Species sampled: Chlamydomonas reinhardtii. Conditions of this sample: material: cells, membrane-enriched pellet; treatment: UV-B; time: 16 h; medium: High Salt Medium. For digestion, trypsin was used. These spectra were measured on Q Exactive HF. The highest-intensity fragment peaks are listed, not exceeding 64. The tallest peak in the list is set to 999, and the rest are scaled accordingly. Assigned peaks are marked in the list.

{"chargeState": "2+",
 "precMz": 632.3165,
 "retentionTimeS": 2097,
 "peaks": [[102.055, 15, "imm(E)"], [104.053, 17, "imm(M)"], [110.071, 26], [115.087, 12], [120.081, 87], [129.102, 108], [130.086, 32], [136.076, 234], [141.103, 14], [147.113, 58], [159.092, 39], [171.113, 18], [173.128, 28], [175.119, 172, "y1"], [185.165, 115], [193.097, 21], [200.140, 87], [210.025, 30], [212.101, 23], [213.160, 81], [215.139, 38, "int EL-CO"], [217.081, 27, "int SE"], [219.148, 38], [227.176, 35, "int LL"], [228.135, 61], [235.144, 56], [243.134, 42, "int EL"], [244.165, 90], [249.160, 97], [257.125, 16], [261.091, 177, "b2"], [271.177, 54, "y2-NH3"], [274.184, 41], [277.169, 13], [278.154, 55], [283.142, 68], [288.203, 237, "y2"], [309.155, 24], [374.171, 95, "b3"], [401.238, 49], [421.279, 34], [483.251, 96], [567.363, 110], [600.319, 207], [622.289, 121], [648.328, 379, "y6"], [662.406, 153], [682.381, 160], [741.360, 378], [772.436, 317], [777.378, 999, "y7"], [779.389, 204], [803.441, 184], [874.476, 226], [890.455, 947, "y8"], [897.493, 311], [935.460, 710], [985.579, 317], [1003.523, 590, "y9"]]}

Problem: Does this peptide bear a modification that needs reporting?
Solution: The answer is no.

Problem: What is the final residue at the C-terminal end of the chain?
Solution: R (arginine).

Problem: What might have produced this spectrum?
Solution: MELLEGSSELR (99%)

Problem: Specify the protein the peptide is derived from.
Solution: C2 domain-containing protein (CHLRE_12g498950v5, A8JGI8), residues 73 to 83.

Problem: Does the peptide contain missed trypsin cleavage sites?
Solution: There are none.

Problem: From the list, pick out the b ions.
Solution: b2 and b3.

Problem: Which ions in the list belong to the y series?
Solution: y1, y2, y6, y7, y8 and y9.